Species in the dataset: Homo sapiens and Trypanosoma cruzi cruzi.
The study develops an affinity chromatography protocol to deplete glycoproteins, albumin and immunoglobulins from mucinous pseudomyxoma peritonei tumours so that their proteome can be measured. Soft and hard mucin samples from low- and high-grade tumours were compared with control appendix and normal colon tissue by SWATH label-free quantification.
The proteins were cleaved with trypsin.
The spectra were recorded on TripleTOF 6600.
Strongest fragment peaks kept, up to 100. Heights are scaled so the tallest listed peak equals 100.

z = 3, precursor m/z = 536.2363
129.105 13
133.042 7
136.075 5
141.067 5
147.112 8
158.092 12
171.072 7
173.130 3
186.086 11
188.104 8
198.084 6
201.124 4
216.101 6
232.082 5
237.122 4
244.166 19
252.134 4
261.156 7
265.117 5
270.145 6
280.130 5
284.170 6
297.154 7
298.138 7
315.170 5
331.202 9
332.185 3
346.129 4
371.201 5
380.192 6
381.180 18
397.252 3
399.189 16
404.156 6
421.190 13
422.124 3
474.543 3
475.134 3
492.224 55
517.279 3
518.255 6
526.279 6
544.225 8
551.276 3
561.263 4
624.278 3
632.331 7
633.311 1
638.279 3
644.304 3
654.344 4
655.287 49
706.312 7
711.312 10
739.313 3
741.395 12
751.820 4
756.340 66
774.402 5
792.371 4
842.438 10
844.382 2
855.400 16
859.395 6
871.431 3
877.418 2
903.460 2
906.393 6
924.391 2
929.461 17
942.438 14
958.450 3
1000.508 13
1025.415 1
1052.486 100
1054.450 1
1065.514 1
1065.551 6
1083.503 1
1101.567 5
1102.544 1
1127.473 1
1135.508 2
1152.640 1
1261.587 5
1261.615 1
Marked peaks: 147.112 y1, 284.170 y2, 397.252 y3, 654.344 y5, 741.395 y6, 371.201 y6++, 842.438 y7, 929.461 y8, 1000.508 y9, 1101.567 y10, 551.276 y10++, 1261.587 y11, 711.312 y12++, 474.543 y12+++, 186.086 b2, 158.092 a2, 133.042 imm(C(cam))
Best hit: NAC(cam)C(cam)TASTSQELHK
Reliability: 99%
Modified residues: carbamidomethylation on C3 and carbamidomethylation on C4
Chemical formula: C62H103N21O25S2
Monoisotopic mass: 1605.6875 Da
Precursor error: -0.3 ppm
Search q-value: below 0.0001
Precursor neutral mass: 1605.687 Da